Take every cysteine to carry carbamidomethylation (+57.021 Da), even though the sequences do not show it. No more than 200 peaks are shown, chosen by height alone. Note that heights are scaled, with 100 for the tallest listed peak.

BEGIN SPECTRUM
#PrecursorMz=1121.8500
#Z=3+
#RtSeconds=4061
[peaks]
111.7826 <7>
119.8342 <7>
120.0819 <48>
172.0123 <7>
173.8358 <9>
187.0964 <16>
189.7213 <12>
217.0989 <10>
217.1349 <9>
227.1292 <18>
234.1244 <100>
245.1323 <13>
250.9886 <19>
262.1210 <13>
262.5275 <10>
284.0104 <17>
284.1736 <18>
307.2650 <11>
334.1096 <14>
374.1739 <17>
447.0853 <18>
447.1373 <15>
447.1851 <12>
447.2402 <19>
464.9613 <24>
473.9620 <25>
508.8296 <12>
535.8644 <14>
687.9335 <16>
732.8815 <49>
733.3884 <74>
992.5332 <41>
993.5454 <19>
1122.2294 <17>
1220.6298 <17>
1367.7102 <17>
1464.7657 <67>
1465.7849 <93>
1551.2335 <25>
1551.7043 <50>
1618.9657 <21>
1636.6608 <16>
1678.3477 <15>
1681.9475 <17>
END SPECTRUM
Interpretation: FPCTPESLCDVLSMDFPFEVDGLLFYHK
How sure: good
PTMs: only the fixed ones
Formula: C155H223N33O45S3
Monoisotopic mass: 3362.5338 Da
Matched intensity: 47%
Backbone bonds with an ion: 7 of 27
From protein: Snurportin-1 (SNUPN, O95149)
Protein positions: 235-262
Protein's organism: Homo sapiens
Peak labels: 284.1736 [y2]; 447.2402 [y3]; 992.5332 [y8]; 1220.6298 [y10]; 1367.7102 [y11]; 1464.7657 [y12]; 732.8815 [y12²⁺]; 245.1323 [b2]; 1551.2335 [y26-H2O²⁺]; 1551.7043 [y26-NH3²⁺]; 217.1349 [a2]; 334.1096 [internal SMD]; 374.1739 [internal PFE]; 120.0819 [immonium F]; 733.3884 [y12²⁺ M+1]; 993.5454 [y8 M+1]

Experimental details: The sample is from Homo sapiens. The experiment used HCD for fragmentation.